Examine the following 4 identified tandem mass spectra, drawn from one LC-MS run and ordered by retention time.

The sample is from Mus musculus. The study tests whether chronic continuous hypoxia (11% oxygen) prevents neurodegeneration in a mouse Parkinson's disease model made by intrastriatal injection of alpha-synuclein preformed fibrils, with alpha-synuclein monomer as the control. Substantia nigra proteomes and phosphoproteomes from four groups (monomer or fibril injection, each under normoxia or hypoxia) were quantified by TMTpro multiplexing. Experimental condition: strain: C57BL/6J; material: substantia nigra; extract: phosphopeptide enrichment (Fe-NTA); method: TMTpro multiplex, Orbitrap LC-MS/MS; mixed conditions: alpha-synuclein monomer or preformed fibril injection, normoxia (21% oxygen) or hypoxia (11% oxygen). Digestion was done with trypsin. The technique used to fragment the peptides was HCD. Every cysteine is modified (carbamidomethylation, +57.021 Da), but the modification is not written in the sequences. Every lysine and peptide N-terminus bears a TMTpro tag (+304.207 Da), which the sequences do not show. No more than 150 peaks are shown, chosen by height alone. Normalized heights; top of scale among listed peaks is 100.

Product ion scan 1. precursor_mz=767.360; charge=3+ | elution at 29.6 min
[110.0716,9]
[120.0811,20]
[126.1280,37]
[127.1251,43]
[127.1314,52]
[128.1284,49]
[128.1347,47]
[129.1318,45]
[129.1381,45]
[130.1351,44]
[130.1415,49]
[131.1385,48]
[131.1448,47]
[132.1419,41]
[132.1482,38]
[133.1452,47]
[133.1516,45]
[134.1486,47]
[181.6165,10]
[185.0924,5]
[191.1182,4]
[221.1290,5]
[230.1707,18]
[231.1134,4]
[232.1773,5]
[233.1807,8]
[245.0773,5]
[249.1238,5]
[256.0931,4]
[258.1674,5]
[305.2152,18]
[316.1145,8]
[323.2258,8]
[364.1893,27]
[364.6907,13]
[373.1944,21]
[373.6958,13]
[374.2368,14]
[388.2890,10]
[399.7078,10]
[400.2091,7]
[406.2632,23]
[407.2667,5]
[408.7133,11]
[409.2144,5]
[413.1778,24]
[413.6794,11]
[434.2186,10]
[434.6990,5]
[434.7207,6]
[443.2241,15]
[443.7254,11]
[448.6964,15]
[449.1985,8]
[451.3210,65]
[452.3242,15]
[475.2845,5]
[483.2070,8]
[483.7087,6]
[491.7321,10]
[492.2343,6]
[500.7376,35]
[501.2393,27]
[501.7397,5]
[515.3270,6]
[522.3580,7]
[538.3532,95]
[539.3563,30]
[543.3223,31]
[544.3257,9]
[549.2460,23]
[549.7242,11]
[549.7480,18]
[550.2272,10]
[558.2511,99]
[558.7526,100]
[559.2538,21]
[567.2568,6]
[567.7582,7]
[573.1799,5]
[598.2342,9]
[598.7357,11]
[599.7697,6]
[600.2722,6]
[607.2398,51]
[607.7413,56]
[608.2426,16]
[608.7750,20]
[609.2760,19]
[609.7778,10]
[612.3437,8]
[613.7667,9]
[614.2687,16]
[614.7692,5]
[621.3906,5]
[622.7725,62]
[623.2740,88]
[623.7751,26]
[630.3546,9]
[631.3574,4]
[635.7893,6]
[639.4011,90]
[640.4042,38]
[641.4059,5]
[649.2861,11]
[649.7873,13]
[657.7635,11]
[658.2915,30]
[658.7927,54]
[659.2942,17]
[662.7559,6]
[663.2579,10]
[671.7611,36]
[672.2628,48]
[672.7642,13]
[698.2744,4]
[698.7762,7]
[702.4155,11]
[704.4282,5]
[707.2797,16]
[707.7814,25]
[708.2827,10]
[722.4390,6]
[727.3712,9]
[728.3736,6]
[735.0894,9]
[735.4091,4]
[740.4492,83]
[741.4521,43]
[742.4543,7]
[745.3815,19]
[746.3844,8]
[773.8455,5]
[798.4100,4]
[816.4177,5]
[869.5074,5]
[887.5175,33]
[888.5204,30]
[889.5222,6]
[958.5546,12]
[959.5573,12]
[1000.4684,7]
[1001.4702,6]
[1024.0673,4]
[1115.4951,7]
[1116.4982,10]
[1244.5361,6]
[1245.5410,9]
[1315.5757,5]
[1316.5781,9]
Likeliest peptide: THSDAS[+79.9663]DDEAFTTSK, 0.90 or THS[+79.9663]DASDDEAFTTSK, 0.10
Same sequence; the site is what is uncertain.
Monoisotopic mass: 2299.0502 Da
Organism: Mus musculus
Marked peaks (top candidate): 451.3210: y1, 538.3532: y2, 639.4011: y3, 740.4492: y4, 887.5175: y5, 958.5546: y6, 406.2632: b1, 543.3223: b2, 630.3546: b3, 745.3815: b4, 373.1944: b4++, 816.4177: b5, 408.7133: b5++, 549.7242: b7++, 607.2398: b8++, 671.7611: b9++, 707.2797: b10++, 621.3906: y3-H2O, 722.4390: y4-H2O, 869.5074: y5-H2O, 612.3437: b3-H2O, 727.3712: b4-H2O, 364.1893: b4-H2O++, 798.4100: b5-H2O, 399.7078: b5-H2O++, 443.2241: b6-H3PO4++, 483.2070: b6-H2O++, 1000.4684: b7-H3PO4, 500.7376: b7-H3PO4++, 1115.4951: b8-H3PO4, 558.2511: b8-H3PO4++, 598.2342: b8-H2O++, 1244.5361: b9-H3PO4, 622.7725: b9-H3PO4++, 662.7559: b9-H2O++, 1315.5757: b10-H3PO4, 658.2915: b10-H3PO4++, 698.2744: b10-H2O++, 515.3270: a2, 221.1290: FT-CO internal, 231.1134: FT-H2O internal, 245.0773: DE internal, 249.1238: FT internal, 316.1145: DEA internal, 110.0716: immonium H, 120.0811: immonium F, 305.2152: tag ion, 126.1280: reporter, 127.1251: reporter, 127.1314: reporter, 128.1284: reporter, 128.1347: reporter, 129.1318: reporter, 129.1381: reporter, 130.1351: reporter, 130.1415: reporter, 131.1385: reporter, 131.1448: reporter, 132.1419: reporter, 132.1482: reporter, 133.1452: reporter, 133.1516: reporter, 134.1486: reporter, 364.6907: b4-H2O++ iso1, 373.6958: b4++ iso1, 400.2091: b5-H2O++ iso1, 407.2667: b1 iso1, 409.2144: b5++ iso1, 443.7254: b6-H3PO4++ iso1, 452.3242: y1 iso1, 483.7087: b6-H2O++ iso1, 501.2393: b7-H3PO4++ iso1, 501.7397: b7-H3PO4++ iso2, 539.3563: y2 iso1, 544.3257: b2 iso1, 550.2272: b7++ iso1, 558.7526: b8-H3PO4++ iso1, 559.2538: b8-H3PO4++ iso2, 598.7357: b8-H2O++ iso1, 607.7413: b8++ iso1, 608.2426: b8++ iso2, 623.2740: b9-H3PO4++ iso1, 623.7751: b9-H3PO4++ iso2, 631.3574: b3 iso1, 640.4042: y3 iso1, 641.4059: y3 iso2, 663.2579: b9-H2O++ iso1, 672.2628: b9++ iso1, 672.7642: b9++ iso2, 698.7762: b10-H2O++ iso1, 707.7814: b10++ iso1, 708.2827: b10++ iso2, 728.3736: b4-H2O iso1, 741.4521: y4 iso1, 742.4543: y4 iso2, 746.3844: b4 iso1, 888.5204: y5 iso1, 889.5222: y5 iso2, 959.5573: y6 iso1, 1001.4702: b7-H3PO4 iso1, 1116.4982: b8-H3PO4 iso1, 1245.5410: b9-H3PO4 iso1

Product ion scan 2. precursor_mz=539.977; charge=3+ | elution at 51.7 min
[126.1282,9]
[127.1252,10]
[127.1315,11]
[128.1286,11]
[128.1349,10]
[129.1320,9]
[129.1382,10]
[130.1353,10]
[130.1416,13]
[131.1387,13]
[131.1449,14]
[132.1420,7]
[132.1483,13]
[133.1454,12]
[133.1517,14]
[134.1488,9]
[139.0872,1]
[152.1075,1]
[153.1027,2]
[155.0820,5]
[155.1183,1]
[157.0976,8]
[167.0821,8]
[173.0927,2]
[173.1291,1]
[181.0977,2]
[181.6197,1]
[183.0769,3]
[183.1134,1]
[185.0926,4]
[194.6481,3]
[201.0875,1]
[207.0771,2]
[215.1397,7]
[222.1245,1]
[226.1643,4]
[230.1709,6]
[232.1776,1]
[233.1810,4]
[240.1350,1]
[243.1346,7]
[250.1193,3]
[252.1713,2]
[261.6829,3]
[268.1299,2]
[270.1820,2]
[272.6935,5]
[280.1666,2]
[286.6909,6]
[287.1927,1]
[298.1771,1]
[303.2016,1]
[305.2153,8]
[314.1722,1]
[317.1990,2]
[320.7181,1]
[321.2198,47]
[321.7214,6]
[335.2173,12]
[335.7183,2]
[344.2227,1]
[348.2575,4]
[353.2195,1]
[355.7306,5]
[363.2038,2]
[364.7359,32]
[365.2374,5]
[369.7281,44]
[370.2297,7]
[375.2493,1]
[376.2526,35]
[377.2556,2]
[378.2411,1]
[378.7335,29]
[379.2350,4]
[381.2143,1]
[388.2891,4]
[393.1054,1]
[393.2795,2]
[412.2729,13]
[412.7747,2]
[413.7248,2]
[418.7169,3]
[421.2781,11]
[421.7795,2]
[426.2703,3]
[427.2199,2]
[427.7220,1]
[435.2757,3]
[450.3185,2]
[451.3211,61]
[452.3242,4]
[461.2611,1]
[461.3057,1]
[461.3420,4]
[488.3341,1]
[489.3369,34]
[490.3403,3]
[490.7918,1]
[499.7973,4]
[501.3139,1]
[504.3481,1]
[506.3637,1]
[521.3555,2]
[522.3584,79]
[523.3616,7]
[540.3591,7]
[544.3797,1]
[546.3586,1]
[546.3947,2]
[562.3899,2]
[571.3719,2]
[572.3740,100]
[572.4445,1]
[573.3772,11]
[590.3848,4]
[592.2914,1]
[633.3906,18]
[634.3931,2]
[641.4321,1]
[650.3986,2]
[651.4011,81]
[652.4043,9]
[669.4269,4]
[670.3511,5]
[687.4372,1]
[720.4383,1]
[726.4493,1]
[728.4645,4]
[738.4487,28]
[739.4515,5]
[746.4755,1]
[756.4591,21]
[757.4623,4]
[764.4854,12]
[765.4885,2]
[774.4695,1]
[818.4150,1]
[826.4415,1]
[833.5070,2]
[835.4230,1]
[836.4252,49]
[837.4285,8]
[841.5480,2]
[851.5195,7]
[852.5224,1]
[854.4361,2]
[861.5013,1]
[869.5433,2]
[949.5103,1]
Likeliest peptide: ALT[+79.9663]PSIEAK, 0.99
Monoisotopic mass: 1616.9036 Da
Organism: Mus musculus
Marked peaks: 451.3211: y1, 226.1643: y1++, 522.3584: y2, 261.6829: y2++, 651.4011: y3, 764.4854: y4, 851.5195: y5, 376.2526: b1, 489.3369: b2, 670.3511: b3, 854.4361: b5, 504.3481: y2-H2O, 633.3906: y3-H2O, 317.1990: y3-H2O++, 746.4755: y4-H2O, 833.5070: y5-H2O, 572.3740: b3-H3PO4, 669.4269: b4-H3PO4, 756.4591: b5-H3PO4, 836.4252: b5-H2O, 869.5433: b6-H3PO4, 949.5103: b6-H2O, 348.2575: a1, 461.3420: a2, 826.4415: a5, 157.0976: PS-CO internal, 167.0821: PS-H2O internal, 173.0927: EA-CO internal, 183.0769: EA-H2O internal, 185.0926: PS internal, 201.0875: EA internal, 215.1397: IE-CO internal, 243.1346: IE internal, 280.1666: PSI-H2O internal, 298.1771: PSI internal, 314.1722: IEA internal, 427.2199: PSIE internal, 305.2153: tag ion, 126.1282: reporter, 127.1252: reporter, 127.1315: reporter, 128.1286: reporter, 128.1349: reporter, 129.1320: reporter, 129.1382: reporter, 130.1353: reporter, 130.1416: reporter, 131.1387: reporter, 131.1449: reporter, 132.1420: reporter, 132.1483: reporter, 133.1454: reporter, 133.1517: reporter, 134.1488: reporter, 377.2556: b1 iso1, 452.3242: y1 iso1, 490.3403: b2 iso1, 523.3616: y2 iso1, 573.3772: b3-H3PO4 iso1, 634.3931: y3-H2O iso1, 652.4043: y3 iso1, 757.4623: b5-H3PO4 iso1, 765.4885: y4 iso1, 837.4285: b5-H2O iso1, 852.5224: y5 iso1

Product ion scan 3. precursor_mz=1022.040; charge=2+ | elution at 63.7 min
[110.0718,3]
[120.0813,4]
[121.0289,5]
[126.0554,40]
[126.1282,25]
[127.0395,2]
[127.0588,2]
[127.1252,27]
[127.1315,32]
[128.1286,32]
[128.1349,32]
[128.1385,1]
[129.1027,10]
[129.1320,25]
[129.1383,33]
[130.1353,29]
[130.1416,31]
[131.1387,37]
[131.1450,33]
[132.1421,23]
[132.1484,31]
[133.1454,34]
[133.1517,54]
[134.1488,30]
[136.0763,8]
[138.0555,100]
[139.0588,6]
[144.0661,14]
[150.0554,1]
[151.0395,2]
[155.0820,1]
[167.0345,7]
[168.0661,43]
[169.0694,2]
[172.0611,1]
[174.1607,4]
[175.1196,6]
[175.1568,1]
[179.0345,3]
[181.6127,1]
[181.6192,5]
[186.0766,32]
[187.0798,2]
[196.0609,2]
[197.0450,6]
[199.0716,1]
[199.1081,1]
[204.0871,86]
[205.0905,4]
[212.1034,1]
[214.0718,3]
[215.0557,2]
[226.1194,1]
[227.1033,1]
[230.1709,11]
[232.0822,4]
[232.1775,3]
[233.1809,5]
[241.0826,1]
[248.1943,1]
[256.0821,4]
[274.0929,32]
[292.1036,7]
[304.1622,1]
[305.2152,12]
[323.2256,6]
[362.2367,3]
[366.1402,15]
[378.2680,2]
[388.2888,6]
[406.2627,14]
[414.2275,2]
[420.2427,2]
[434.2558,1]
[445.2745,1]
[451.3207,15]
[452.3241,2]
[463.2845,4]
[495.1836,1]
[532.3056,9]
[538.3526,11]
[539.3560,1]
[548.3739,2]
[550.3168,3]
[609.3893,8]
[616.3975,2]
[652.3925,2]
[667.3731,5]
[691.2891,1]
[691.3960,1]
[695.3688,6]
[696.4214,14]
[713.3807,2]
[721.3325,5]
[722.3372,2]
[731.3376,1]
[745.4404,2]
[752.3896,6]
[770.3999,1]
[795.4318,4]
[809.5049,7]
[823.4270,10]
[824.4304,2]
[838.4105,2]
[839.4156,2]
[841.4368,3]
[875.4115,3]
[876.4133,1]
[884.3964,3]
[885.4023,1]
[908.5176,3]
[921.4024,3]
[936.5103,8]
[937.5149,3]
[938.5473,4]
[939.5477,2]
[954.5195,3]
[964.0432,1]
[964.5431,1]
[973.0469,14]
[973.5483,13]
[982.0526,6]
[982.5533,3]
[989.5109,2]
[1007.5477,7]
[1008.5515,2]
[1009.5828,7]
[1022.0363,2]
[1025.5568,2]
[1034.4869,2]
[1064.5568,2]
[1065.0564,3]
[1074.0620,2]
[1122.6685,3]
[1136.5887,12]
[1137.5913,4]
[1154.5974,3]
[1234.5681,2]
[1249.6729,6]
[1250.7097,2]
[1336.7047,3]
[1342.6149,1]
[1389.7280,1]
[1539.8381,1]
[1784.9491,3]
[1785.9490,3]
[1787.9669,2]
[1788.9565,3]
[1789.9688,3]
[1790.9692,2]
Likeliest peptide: TGS[+79.9663]YGALAEISASK, 0.99
Monoisotopic mass: 2042.0582 Da
Organism: Mus musculus
Marked peaks: 451.3207: y1, 538.3526: y2, 609.3893: y3, 696.4214: y4, 809.5049: y5, 938.5473: y6, 1009.5828: y7, 1122.6685: y8, 406.2627: b1, 463.2845: b2, 921.4024: b6, 1034.4869: b7, 1234.5681: b9, 1539.8381: y13-H3PO4, 445.2745: b2-H2O, 532.3056: b3-H3PO4, 695.3688: b4-H3PO4, 752.3896: b5-H3PO4, 823.4270: b6-H3PO4, 936.5103: b7-H3PO4, 1007.5477: b8-H3PO4, 1136.5887: b9-H3PO4, 1249.6729: b10-H3PO4, 1336.7047: b11-H3PO4, 378.2680: a1, 973.0469: parent-H3PO4++, 1022.0363: parent++, 136.0763: immonium Y, 305.2152: tag ion, 126.1282: reporter, 127.1252: reporter, 127.1315: reporter, 128.1286: reporter, 128.1349: reporter, 128.1385: reporter, 129.1320: reporter, 129.1383: reporter, 130.1353: reporter, 130.1416: reporter, 131.1387: reporter, 131.1450: reporter, 132.1421: reporter, 132.1484: reporter, 133.1454: reporter, 133.1517: reporter, 134.1488: reporter, 452.3241: y1 iso1, 539.3560: y2 iso1, 824.4304: b6-H3PO4 iso1, 937.5149: b7-H3PO4 iso1, 939.5477: y6 iso1, 973.5483: parent-H3PO4++ iso1, 1008.5515: b8-H3PO4 iso1, 1137.5913: b9-H3PO4 iso1

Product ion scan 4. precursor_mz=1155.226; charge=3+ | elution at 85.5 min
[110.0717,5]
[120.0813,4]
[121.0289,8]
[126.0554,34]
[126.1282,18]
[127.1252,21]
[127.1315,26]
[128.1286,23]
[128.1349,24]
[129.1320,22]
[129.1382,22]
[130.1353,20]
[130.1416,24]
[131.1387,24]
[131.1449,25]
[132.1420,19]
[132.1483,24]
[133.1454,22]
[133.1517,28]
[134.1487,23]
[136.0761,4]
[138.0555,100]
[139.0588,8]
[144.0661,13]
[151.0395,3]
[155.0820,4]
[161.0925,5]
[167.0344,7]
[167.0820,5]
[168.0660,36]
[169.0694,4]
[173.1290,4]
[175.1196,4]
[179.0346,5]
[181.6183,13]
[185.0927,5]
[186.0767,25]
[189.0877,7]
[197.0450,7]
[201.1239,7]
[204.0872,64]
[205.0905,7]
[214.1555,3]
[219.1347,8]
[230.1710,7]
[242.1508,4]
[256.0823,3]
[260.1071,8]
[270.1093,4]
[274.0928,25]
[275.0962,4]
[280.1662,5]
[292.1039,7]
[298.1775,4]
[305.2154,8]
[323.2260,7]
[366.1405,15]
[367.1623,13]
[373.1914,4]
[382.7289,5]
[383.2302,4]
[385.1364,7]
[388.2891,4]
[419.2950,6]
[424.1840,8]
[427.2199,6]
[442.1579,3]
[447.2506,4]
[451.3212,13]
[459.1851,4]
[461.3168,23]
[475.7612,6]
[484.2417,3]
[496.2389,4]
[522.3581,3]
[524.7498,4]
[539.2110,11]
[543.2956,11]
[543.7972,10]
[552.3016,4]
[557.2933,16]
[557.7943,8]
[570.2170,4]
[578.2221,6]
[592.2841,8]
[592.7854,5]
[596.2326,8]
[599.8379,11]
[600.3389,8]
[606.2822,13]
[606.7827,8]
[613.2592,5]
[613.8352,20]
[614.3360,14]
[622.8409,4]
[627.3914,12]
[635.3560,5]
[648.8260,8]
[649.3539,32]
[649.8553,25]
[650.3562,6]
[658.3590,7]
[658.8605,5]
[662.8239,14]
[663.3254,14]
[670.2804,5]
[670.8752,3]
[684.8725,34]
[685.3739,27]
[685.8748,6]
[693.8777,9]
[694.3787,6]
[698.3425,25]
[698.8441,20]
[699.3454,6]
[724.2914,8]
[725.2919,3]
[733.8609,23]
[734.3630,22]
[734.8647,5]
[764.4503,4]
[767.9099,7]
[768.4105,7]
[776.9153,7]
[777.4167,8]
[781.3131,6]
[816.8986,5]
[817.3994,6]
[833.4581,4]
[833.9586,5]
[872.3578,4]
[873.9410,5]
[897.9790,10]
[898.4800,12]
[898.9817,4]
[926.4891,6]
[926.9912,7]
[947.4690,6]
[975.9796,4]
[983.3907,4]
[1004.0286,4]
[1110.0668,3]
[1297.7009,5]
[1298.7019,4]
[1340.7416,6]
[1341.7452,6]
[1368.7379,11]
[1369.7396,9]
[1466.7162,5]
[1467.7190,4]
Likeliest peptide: RPS[+79.9663]HEGYLAAPSLEGPGPDGDGQMQLVTSL, 0.90
Monoisotopic mass: 3462.6451 Da
Organism: Mus musculus
Marked peaks: 219.1347: y2, 461.3168: b1, 496.2389: b5++, 524.7498: b6++, 606.2822: b7++, 662.8239: b8++, 698.3425: b9++, 1466.7162: b10, 733.8609: b10++, 201.1239: y2-H2O, 627.3914: b3-H3PO4, 764.4503: b4-H3PO4, 382.7289: b4-H3PO4++, 447.2506: b5-H3PO4++, 475.7612: b6-H3PO4++, 557.2933: b7-H3PO4++, 613.8352: b8-H3PO4++, 1297.7009: b9-H3PO4, 649.3539: b9-H3PO4++, 1368.7379: b10-H3PO4, 684.8725: b10-H3PO4++, 776.9153: b12-H3PO4++, 816.8986: b12-H2O++, 833.4581: b13-H3PO4++, 873.9410: b13-NH3++, 897.9790: b14-H3PO4++, 926.4891: b15-H3PO4++, 270.1093: GPD internal, 280.1662: PSL-H2O internal, 298.1775: PSL internal, 367.1623: PGPD internal, 373.1914: MQL internal, 385.1364: PDGD internal, 424.1840: PGPDG internal, 427.2199: PSLE internal, 442.1579: PDGDG internal, 484.2417: PSLEG internal, 539.2110: PGPDGD internal, 570.2170: PDGDGQ internal, 110.0717: immonium H, 136.0761: immonium Y, 305.2154: tag ion, 126.1282: reporter, 127.1252: reporter, 127.1315: reporter, 128.1286: reporter, 128.1349: reporter, 129.1320: reporter, 129.1382: reporter, 130.1353: reporter, 130.1416: reporter, 131.1387: reporter, 131.1449: reporter, 132.1420: reporter, 132.1483: reporter, 133.1454: reporter, 133.1517: reporter, 134.1487: reporter, 383.2302: b4-H3PO4++ iso1, 557.7943: b7-H3PO4++ iso1, 606.7827: b7++ iso1, 614.3360: b8-H3PO4++ iso1, 649.8553: b9-H3PO4++ iso1, 650.3562: b9-H3PO4++ iso2, 663.3254: b8++ iso1, 685.3739: b10-H3PO4++ iso1, 685.8748: b10-H3PO4++ iso2, 698.8441: b9++ iso1, 699.3454: b9++ iso2, 734.3630: b10++ iso1, 734.8647: b10++ iso2, 777.4167: b12-H3PO4++ iso1, 817.3994: b12-H2O++ iso1, 833.9586: b13-H3PO4++ iso1, 898.4800: b14-H3PO4++ iso1, 898.9817: b14-H3PO4++ iso2, 926.9912: b15-H3PO4++ iso1, 1298.7019: b9-H3PO4 iso1, 1369.7396: b10-H3PO4 iso1, 1467.7190: b10 iso1